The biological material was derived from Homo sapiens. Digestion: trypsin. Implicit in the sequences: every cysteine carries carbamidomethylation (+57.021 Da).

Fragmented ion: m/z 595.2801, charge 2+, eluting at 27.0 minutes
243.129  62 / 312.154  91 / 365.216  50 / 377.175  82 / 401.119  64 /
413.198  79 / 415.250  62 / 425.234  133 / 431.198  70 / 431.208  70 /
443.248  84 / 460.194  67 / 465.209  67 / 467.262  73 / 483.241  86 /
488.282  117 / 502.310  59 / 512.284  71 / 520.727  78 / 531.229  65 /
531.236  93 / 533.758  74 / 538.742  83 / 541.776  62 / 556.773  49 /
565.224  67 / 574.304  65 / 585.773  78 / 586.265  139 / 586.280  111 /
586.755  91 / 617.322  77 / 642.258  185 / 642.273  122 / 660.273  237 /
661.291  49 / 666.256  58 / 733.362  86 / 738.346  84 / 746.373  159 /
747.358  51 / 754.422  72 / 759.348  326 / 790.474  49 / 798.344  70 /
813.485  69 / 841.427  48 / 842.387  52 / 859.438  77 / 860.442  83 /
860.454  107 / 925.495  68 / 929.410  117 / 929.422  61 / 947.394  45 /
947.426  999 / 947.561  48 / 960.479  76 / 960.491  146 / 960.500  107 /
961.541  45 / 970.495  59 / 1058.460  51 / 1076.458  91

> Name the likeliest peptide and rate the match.
LESTVEIY(ph)R, probability 99%

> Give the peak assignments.
mz,ion
947.426,y7
759.348,y5
660.273,y4
642.258,y4-H2O
929.410,y7-H2O
586.280,p-H2O 2+
531.236,y3
312.154,b3-H2O
586.755,p-NH3 2+
1076.458,y8
538.742,y8 2+
413.198,b4-H2O
431.208,b4
465.209,y7-H2O 2+
401.119,y2-NH3
243.129,b2
842.387,y6-H2O
1058.460,y8-H2O
Another precursor seems to contribute: DLTLEENQVK (2+), giving b4 443.248, y4 488.282, y5 617.322, y6 746.373, y8 960.500